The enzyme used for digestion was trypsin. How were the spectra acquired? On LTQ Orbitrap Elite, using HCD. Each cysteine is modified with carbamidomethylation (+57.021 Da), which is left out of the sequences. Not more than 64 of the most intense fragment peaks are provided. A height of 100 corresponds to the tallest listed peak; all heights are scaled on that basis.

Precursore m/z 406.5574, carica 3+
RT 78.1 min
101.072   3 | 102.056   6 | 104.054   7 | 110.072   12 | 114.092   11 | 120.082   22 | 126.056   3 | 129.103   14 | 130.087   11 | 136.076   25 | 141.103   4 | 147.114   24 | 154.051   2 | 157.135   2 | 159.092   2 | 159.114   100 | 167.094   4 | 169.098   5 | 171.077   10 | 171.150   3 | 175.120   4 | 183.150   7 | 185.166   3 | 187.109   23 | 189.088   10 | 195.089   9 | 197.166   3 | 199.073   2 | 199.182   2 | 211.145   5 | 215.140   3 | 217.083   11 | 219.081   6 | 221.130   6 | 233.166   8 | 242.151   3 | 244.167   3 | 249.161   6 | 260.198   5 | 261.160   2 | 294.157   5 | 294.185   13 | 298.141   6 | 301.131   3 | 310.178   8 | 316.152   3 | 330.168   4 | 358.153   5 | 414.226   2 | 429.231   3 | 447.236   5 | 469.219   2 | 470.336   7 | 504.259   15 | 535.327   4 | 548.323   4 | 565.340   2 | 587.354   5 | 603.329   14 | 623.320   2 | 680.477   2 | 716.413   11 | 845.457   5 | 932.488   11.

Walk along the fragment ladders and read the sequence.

The 3+ precursor at m/z 406.5574 corresponds to a neutral mass of 1216.650 Da.

y series (read from the C-terminus; start 19.018, water plus a proton):
y1 147.114: +128.096 = K
y2 310.178: +163.064 = Y
y3 447.236: +137.058 = H
y4 504.259: +57.023 = G
y5 603.329: +99.070 = V
y6 716.413: +113.084 = L/I
y7 845.457: +129.044 = E
y8 932.488: +87.031 = S
Gap between the last y ion and the whole peptide (MH+): 285.17 = an unassigned stretch

So far the sequence reads [285.17 Da]SELVGHYK, with masses in place of the unread parts. I and L are not distinguished.

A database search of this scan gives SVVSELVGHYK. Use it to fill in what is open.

285.17 = SVV (calculated 285.169)
Calculated mass 1216.645 Da; observed 1216.650 Da.

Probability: 99%
Labelled peaks: [(102.056, "imm. E"), (110.072, "imm. H"), (129.103, "y1-H2O"), (130.087, "y1-NH3"), (136.076, "imm. Y"), (147.114, "y1"), (159.114, "a2"), (167.094, "internal-GH-CO"), (169.098, "b2-H2O"), (187.109, "b2"), (189.088, "internal-SE-CO"), (195.089, "internal-GH"), (199.073, "internal-SE-H2O"), (217.083, "internal-SE"), (294.157, "internal-VGH"), (298.141, "internal-VSE-H2O"), (301.131, "internal-HY"), (310.178, "y2"), (316.152, "internal-VSE"), (330.168, "internal-SEL"), (358.153, "internal-GHY"), (414.226, "y7-H2O++"), (447.236, "y3"), (504.259, "y4"), (603.329, "y5"), (716.413, "y6"), (845.457, "y7"), (932.488, "y8")]